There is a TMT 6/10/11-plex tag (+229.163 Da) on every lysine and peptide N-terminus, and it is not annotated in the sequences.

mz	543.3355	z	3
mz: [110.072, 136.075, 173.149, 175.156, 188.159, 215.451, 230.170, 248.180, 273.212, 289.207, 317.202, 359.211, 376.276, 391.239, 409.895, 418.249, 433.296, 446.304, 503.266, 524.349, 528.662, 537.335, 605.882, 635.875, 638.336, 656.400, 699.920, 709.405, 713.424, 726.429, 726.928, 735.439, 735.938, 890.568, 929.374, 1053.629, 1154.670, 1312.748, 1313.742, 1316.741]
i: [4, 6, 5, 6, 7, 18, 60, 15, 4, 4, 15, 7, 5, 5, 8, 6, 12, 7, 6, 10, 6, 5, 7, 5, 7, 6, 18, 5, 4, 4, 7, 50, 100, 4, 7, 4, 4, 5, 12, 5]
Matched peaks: 136.075 is Y immonium | 230.170 is intact tag | 289.207 is a1 | 317.202 is b1 | 376.276 is y1 | 418.249 is b2 | 433.296 is y2 | 446.304 is y4 2+ | 524.349 is y6 2+ | 537.335 is parent-H2O 3+ | 605.882 is y7 2+ | 638.336 is b4 | 656.400 is y8 2+
Plausible peptides:
- STYGVTKGK | very high, 99%
Elemental formula: C65[13C]12H129N14[15N]3O20 | Monoisotopic mass: 1626.9913 Da | Mass error: -4.1 ppm | Matched intensity: 32% | Bonds covered: 7 of 8 | Precursor neutral mass: 1626.985 Da | Stretches of unproven order: T6-K7

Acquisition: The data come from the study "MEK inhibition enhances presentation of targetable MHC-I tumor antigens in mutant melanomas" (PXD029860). Origin (species): Homo sapiens. The study asks how MEK inhibition changes the repertoire of MHC-I-presented peptides in NRAS or BRAF mutant melanoma cell lines. Quantitative immunopeptidomics, with ubiquitination and protein expression profiling, compared MEK inhibitor-treated cells with controls to find upregulated tumor antigens that can then be targeted with pMHC-specific T cell engagers and antibody drug conjugates. Experimental condition: strain: IPC-298; material: melanoma cells. The proteins had been digested by trypsin. Mass spectrometer Orbitrap Exploris 480, fragmentation HCD.